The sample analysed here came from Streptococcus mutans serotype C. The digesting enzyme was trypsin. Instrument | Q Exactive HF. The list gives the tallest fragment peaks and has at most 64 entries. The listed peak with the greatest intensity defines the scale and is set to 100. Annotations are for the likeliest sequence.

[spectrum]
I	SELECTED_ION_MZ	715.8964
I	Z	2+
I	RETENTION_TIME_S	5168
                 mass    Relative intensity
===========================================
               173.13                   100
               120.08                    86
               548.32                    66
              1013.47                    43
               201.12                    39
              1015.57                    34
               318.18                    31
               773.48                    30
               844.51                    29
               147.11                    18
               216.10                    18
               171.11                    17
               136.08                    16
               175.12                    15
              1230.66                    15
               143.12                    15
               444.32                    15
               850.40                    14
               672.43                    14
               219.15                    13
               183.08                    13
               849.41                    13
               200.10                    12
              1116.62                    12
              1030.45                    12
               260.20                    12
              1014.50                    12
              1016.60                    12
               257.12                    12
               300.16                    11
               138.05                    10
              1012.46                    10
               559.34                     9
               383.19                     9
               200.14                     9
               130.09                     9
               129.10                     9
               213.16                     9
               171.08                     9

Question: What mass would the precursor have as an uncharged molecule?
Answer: The m/z less the proton mass (1.00728), all multiplied by 2, is 1429.778 Da.

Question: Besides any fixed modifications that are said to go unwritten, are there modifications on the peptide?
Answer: No modifications to list.

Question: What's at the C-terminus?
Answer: That is lysine (K).

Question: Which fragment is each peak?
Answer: y1 +K = 147.11 | y2 +L = 260.20 | y4 +AL = 444.32 | y5 +D = 559.34 | y6 +L = 672.43 | y7 +T = 773.48 | y8 +A = 844.51 | y10 +GN = 1015.57 | y11 +T = 1116.62 | y12 +N = 1230.66 | b2 +SL = 201.12 | y1-H2O = 129.10 | y1-NH3 = 130.09 | a2 = 173.13 | NT internal = 216.10

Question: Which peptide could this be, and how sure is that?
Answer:
1. SLNTGNATLDALLK (99%)

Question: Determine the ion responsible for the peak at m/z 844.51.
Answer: The signal at m/z 844.51 is annotated y8: the last 8 residues (ATLDALLK), charge 1+.